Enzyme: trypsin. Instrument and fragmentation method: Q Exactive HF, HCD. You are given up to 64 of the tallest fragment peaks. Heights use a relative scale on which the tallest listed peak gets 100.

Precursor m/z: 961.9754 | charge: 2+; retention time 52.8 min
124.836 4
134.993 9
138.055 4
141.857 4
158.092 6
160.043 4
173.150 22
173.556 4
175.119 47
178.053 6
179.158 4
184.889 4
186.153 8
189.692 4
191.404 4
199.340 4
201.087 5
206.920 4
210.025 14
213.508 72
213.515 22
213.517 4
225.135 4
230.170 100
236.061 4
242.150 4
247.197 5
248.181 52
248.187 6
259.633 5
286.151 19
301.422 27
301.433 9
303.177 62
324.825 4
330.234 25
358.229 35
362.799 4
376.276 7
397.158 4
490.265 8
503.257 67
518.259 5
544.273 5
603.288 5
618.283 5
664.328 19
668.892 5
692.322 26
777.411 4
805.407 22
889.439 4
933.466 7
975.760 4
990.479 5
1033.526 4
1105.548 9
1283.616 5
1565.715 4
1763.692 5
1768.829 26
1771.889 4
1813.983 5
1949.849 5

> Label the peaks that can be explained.
  175.119 y1 +R
  303.177 y2 +Q
  503.257 y4 +AE
  618.283 y5 +D
  889.439 y8 +AIS
  990.479 y9 +T
  1565.715 y14
  358.229 b1 +[TMT6plex]-Q
  518.259 b2 +C[Carbamidomethyl]
  692.322 b4 +SS
  805.407 b5 +L
  933.466 b6 +Q
  1105.548 b8 +TA
  158.092 y1-NH3
  286.151 y2-NH3
  330.234 a1
  490.265 a2
  664.328 a4
  777.411 a5
  230.170 tag ion

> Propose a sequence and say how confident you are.
1. [TMT6plex]-QC[Carbamidomethyl]SSLQTAISDAEQR (confidence 0.99)

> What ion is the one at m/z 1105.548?
m/z 1105.548 is due to b8, that is, the first 8 residues (QCSSLQTA), charge 1+.

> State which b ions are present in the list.
b1, b2, b4, b5, b6 and b8.

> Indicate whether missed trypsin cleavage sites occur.
No missed sites.

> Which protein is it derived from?
Keratin, type II cytoskeletal 75 (Krt75, Q8BGZ7), residues 388 to 402.